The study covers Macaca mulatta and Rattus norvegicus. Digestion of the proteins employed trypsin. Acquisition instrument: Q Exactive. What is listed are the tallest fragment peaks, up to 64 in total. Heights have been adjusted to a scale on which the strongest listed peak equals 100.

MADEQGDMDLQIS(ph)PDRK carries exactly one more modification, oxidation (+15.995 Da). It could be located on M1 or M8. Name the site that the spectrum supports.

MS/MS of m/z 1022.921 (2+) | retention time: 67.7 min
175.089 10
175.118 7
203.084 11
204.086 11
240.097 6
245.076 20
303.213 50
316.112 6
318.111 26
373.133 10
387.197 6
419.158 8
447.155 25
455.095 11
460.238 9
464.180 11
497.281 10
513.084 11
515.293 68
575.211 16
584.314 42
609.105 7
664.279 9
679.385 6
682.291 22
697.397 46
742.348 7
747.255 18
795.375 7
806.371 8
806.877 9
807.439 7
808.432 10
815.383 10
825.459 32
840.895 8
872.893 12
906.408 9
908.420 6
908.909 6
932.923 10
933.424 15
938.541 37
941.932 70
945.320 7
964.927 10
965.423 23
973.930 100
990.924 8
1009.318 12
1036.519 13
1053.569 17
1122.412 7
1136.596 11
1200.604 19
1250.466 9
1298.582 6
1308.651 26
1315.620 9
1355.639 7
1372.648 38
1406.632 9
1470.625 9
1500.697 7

The modification must be on M8, not on M1, to fit b3 at 318.111, b4 at 447.155 and b7 at 747.255. M8 is the site: MADEQGDM(ox)DLQIS(ph)PDRK.

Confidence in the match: 99%
Peak assignments: y2 at 303.213, y4 at 515.293, y5 at 682.291, y6 at 795.375, y8 at 1036.519, y10 at 1298.582, y12 at 1470.625, b2 at 203.084, b3 at 318.111, b4 at 447.155, b5 at 575.211, b7 at 747.255, b9 at 1009.318, b10 at 1122.412, b11 at 1250.466, y4-H2O at 497.281, y5-H3PO4 at 584.314, y5-H2O at 664.279, y6-H3PO4 at 697.397, y7-H3PO4 at 825.459, y7-NH3 at 906.408, y8-H3PO4 at 938.541, y9-H3PO4 at 1053.569, y10-H3PO4 at 1200.604, y11-H3PO4 at 1315.620, y12-H3PO4 at 1372.648, y12-CH4SO at 1406.632, y13-H3PO4 at 1500.697, y14-H3PO4++ at 815.383, y15-H3PO4++ at 872.893, y16-H3PO4++ at 908.420, b9-CH4SO at 945.320, a2 at 175.089, a4 at 419.158, parent-H3PO4++ at 973.930, parent-CH4SO++ at 990.924, int DE at 245.076, int ADE at 316.112, int DEQ at 373.133